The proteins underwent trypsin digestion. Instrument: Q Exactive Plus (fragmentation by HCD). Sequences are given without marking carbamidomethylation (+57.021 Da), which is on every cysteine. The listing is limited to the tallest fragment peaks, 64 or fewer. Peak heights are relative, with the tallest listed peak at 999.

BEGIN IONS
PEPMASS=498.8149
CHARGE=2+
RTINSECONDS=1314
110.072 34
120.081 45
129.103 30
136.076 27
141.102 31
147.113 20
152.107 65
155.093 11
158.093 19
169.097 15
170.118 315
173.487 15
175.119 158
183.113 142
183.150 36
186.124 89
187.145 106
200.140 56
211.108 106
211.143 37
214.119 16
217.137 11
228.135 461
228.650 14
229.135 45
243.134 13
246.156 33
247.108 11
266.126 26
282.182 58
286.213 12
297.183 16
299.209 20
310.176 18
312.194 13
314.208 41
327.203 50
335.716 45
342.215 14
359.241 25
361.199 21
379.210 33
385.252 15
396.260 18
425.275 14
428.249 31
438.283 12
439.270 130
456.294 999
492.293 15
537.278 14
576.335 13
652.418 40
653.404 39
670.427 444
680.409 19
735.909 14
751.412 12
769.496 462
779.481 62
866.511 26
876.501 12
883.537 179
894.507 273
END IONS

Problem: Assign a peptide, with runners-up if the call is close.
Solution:
1) LNVK[+86.0368]PLAR [90%]

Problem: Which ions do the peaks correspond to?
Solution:
456.294 y4
769.496 y6
228.135 b2
670.427 y5
883.537 y7
175.119 y1
439.270 y4-NH3
211.108 b2-NH3
186.124 NV-CO internal
282.182 PLA internal
200.140 a2
327.203 b3
335.716 y5^2
314.208 VK[+86.0368] internal
653.404 y5-NH3
211.143 PL internal
183.150 PL-CO internal
246.156 y2
428.249 NVK[+86.0368] internal
866.511 y7-NH3
359.241 y3
299.209 a3
158.093 y1-NH3
310.176 b3-NH3
214.119 NV internal
385.252 y6^2
342.215 y3-NH3
425.275 K[+86.0368]PL internal
228.650 y4^2
312.194 K[+86.0368]P internal
286.213 VK[+86.0368]-CO internal
438.283 y4-H2O

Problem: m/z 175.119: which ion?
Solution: Peak at m/z 175.119, assigned y1: the last residue (R), charge 1+.